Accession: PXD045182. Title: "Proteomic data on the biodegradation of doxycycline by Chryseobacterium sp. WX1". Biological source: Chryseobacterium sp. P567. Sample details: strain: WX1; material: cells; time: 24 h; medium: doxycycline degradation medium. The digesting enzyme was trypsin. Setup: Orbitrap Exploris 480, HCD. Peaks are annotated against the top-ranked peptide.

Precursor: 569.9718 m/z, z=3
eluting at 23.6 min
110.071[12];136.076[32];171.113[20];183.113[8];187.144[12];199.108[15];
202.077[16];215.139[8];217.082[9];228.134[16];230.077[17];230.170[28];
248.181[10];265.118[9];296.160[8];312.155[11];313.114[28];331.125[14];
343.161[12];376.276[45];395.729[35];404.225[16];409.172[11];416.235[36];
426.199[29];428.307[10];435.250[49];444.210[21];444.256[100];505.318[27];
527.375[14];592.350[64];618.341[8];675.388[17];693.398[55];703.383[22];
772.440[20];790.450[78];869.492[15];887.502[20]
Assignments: 376.276 is y1 +K(+229.16), 505.318 is y2 +E, 592.350 is y3 +S, 693.398 is y4 +T, 790.450 is y5 +P, 395.729 is y5^2, 887.502 is y6 +P, 444.256 is y6^2, 228.134 is b2 +IN, 343.161 is b3 +D, 444.210 is b4 +T, 675.388 is y4-18, 772.440 is y5-18, 869.492 is y6-18, 435.250 is y6-18^2, 426.199 is b4-18, 171.113 is TP-28 internal, 187.144 is TI-28 internal, 199.108 is TP internal, 215.139 is TI internal, 217.082 is DT internal, 230.077 is ND internal, 265.118 is YT internal, 296.160 is TPP internal, 313.114 is NDT-18 internal, 331.125 is NDT internal, 136.076 is immonium Y, 230.170 is tag ion
Candidates:
1) INDTIYTPPTSEK(+229.16) (99%)
Precursor error: +0.4 ppm
Order not shown by the fragments: I1-N2, I5-T7